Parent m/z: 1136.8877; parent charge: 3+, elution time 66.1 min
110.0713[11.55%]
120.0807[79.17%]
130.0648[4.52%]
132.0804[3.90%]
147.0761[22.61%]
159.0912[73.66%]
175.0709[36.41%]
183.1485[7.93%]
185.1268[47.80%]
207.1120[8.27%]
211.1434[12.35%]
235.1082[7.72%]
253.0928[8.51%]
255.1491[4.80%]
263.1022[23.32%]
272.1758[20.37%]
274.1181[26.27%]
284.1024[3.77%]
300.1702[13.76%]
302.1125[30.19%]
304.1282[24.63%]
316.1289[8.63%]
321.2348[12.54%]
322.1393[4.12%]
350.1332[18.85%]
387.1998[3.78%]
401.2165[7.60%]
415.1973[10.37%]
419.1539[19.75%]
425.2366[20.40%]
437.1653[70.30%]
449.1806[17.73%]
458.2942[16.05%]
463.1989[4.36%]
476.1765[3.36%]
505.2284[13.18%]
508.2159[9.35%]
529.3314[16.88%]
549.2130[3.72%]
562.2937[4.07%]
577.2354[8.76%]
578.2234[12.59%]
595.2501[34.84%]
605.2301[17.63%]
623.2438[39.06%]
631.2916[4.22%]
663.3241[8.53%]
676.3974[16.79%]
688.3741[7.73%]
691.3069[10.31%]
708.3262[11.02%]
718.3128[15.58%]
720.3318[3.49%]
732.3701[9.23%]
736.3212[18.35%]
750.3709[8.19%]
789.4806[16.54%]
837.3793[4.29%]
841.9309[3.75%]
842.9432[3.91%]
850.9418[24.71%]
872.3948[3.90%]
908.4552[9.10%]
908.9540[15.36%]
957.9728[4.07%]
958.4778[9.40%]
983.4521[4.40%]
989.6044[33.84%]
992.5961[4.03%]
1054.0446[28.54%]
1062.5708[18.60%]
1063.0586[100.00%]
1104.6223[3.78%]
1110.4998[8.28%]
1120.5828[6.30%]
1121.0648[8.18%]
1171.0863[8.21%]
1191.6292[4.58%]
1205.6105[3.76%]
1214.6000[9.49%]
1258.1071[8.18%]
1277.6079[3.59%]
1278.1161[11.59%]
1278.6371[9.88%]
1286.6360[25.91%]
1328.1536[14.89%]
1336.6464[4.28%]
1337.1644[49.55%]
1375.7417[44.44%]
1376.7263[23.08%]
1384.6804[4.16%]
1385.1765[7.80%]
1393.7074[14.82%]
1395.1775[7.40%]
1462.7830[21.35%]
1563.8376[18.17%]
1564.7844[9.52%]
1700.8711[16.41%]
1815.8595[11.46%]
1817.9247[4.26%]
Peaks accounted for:
110.0713	imm. H
120.0807	imm. F
147.0761	a2
159.0912	imm. W
175.0709	b2
183.1485	int PL-CO
185.1268	y1
207.1120	int SF-CO
211.1434	int PL
235.1082	int SF
253.0928	int DH
263.1022	int FD
272.1758	int WL-CO
274.1181	int DW-CO
300.1702	int WL
302.1125	int DW
304.1282	b3-H2O
321.2348	y2
322.1393	b3
350.1332	int SFD
401.2165	int WLT
415.1973	int DWL
419.1539	b4-H2O
425.2366	int DPLV
437.1653	b4
449.1806	int FDW
458.2942	y3
529.3314	y4
562.2937	int PLVDH
595.2501	a5
605.2301	b5-H2O
623.2438	b5
676.3974	y5
688.3741	y12++
718.3128	b6-H2O
736.3212	b6
789.4806	y6
837.3793	b7
841.9309	y15-H2O++
850.9418	y15++
908.4552	y16++
908.9540	y16++ 13C
989.6044	y8
1054.0446	y19-H2O++
1063.0586	y19++
1104.6223	y9
1120.5828	y20++
1171.0863	y21++
1205.6105	y22-H2O++
1214.6000	y22++
1278.1161	y24-NH3++
1286.6360	y24++
1328.1536	y25-H2O++
1337.1644	y25++
1375.7417	y12
1384.6804	y26-H2O++
1385.1765	y26-NH3++
1393.7074	y26++
1462.7830	y13
1563.8376	y14
1700.8711	y15
Suggested sequence: SSFDWLTGSSTDPLVDHTSPSSDSLLFAHK[Label:13C(6)15N(2)]R[Label:13C(6)15N(4)]
Estimated confidence: near certain, 99%
Mods: a heavy SILAC label on K30 and a heavy SILAC label on R31; Molecular formula: C137[13C]12H224N34[15N]6O51; Theoretical neutral mass: 3407.6389 Da; Matched intensity: 82%; Bonds covered: 23 of 30; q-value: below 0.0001; From protein: DNA-dependent protein kinase catalytic subunit (PRKDC, P78527); Residues: 2654-2684; Residues whose order the peaks leave open: G8-S9, P13-V15, P20-S22, S24-L25

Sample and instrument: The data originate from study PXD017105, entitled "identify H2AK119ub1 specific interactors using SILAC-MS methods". Source species: Homo sapiens. Recorded for this sample: strain: HEK293T; material: nuclear extract pull-down; extract: mononucleosome pull-down, in-gel digest; bait: H2AK119ub1 mononucleosome and unmodified H2A mononucleosome mixed. Digestion was done with trypsin. These are HCD spectra acquired on Q Exactive.